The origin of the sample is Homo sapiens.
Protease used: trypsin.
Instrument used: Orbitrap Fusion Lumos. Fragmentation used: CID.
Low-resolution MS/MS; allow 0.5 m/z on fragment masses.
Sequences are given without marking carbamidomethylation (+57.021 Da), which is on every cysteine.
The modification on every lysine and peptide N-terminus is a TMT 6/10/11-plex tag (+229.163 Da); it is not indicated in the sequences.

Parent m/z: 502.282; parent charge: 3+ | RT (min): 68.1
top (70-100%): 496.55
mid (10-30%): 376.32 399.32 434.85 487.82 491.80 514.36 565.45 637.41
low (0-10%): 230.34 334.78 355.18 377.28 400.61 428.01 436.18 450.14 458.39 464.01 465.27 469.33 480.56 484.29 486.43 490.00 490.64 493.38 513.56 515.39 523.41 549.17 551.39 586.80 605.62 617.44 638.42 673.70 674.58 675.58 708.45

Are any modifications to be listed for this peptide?
No, there is none to report.

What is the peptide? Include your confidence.
FHPGEANFK
P(correct): 99%

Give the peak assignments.
| m/z | ion |
|---|---|
| 376.32 | y(1)+ |
| 523.41 | y(2)+ |
| 637.41 | y(3)+ |
| 708.45 | y(4)+ |
| 514.36 | b(2)+ |
| 334.78 | b(4)++ |
| 399.32 | b(5)++ |
| 434.85 | b(6)++ |
| 491.80 | b(7)++ |
| 565.45 | b(8)++ |
| 486.43 | a(2)+ |
| 515.39 | b(2)+ isotope |
| 638.42 | y(3)+ isotope |

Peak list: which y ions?
y1, y2, y3 and y4.

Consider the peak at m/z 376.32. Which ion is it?
It is y(1)+ at m/z 376.32: the last residue (K), charge 1+.